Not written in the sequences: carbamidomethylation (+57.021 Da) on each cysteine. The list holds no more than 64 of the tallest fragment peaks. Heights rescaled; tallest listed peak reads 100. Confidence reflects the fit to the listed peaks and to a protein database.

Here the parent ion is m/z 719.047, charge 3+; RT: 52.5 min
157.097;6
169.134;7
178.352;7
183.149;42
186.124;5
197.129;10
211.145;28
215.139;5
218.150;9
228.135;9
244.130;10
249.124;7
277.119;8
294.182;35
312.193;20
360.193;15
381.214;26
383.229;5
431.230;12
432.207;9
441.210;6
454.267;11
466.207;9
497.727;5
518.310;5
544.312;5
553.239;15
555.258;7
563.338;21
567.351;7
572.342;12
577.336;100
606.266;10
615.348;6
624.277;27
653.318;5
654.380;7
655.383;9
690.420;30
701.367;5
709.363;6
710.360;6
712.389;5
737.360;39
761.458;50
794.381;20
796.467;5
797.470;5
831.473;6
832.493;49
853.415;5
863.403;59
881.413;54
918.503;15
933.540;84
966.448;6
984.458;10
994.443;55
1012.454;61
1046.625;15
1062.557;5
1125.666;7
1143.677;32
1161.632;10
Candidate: NVDHSAIGSMPLTAALPVYAK
Confidence in the match: 0.99
Molecular formula: C96H155N25O29S
Calculated monoisotopic mass: 2154.1143 Da
Backbone bonds with an ion: 15 of 20
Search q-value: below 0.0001
Order not fixed by the main ion series: N1-H4, P17-V18, A20-K21
Matched peaks: 577.336: y5 | 933.540: y9 | 1012.454: b10 | 863.403: b9-18 | 994.443: b10-18 | 881.413: b9 | 761.458: y7 | 832.493: y8 | 183.149: int PL-28 | 737.360: b7 | 294.182: int PLT-18 | 1143.677: y11 | 690.420: y6 | 211.145: int PL | 624.277: b6 | 381.214: y3 | 563.338: y11-18(2+) | 794.381: b8 | 312.193: int PLT | 1046.625: y10 | 360.193: int PVY | 553.239: b5 | 431.230: int PVYA | 572.342: y11(2+) | 454.267: int PLTAA | 984.458: a10 | 606.266: b6-18 | 197.129: int PV | 244.130: int TAA | 466.207: b4 | 432.207: b9-18(2+) | 218.150: y2 | 277.119: b5(2+) | 1125.666: y11-18 | 555.258: b11(2+) | 567.351: int PLTAAL | 169.134: int PV-28 | 709.363: a7 | 441.210: b9(2+) | 383.229: int PLTA | 653.318: b13-18(2+) | 186.124: a2 | 215.139: int LT | 497.727: b10-18(2+) | 853.415: a9

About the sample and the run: This sample is of Arabidopsis thaliana origin. Experimental condition: material: whole seedlings; time: 11 days old. Digested with trypsin. Instrument used: Orbitrap Fusion Lumos. Fragmentation used: HCD.